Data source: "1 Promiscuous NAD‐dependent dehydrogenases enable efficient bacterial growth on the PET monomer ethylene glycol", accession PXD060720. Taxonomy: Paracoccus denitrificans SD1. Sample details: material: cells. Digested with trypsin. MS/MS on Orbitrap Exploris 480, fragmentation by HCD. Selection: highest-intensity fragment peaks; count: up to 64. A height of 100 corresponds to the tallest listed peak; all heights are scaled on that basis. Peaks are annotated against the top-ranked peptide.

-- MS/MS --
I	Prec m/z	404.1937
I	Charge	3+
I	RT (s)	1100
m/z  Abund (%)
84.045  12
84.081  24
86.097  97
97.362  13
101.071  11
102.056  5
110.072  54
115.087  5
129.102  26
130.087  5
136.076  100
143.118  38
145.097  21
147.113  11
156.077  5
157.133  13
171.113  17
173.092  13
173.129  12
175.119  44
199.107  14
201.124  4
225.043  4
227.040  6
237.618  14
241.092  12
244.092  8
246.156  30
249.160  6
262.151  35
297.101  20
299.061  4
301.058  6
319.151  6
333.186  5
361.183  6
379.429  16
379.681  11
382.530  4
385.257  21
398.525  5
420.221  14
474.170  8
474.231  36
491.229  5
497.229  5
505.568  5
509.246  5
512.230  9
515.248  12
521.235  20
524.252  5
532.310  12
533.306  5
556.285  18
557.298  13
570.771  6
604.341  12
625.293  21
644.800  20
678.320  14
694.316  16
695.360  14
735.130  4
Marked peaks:
175.119: y1 +R
246.156: y2 +A
361.183: y3 +D
524.252: y4 +Y
625.293: y5 +T
173.092: b2 +TA
515.248: b5 +ENV
678.320: y6-H2O
145.097: a2
84.045: immonium E-H2O
102.056: immonium E
136.076: immonium Y
Proposed sequence: TAENVATYDAR
Reliability: 99%
Molecular formula: C50H79N15O20
Bonds covered: 7 of 10
Protein: Nucleoside-binding protein (Pden_1766, A1B2W9)
Species: Paracoccus denitrificans
Neutral mass: 1209.559 Da